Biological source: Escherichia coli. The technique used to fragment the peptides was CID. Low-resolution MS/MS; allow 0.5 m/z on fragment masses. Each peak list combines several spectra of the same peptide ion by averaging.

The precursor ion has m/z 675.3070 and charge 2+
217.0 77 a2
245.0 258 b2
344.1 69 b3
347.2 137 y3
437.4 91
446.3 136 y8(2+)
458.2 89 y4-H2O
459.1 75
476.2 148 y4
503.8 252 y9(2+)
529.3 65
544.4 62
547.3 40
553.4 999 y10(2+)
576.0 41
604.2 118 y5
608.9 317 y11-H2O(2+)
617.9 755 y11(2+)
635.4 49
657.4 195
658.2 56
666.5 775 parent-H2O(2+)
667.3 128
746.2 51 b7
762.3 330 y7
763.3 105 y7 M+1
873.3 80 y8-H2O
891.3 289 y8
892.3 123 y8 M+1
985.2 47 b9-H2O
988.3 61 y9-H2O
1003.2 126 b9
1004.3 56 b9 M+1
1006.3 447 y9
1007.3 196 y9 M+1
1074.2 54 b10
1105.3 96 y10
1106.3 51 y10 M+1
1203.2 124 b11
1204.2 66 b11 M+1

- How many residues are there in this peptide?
  Peptide length = 12 residues.

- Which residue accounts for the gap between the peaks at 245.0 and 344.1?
  gap=99.1; residue=valine (V); residue mass=99.1

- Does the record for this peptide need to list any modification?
  No, nothing to report.

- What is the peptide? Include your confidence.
  1. DEVDESAKEAEK [99%]

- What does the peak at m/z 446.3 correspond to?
  m/z 446.3 is y8(2+): the last 8 residues (ESAKEAEK), charge 2+.

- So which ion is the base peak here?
  The signal at m/z 553.4 corresponds to y10(2+), namely the last 10 residues (VDESAKEAEK), charge 2+.

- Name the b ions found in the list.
  b2, b3, b7, b9, b10 and b11.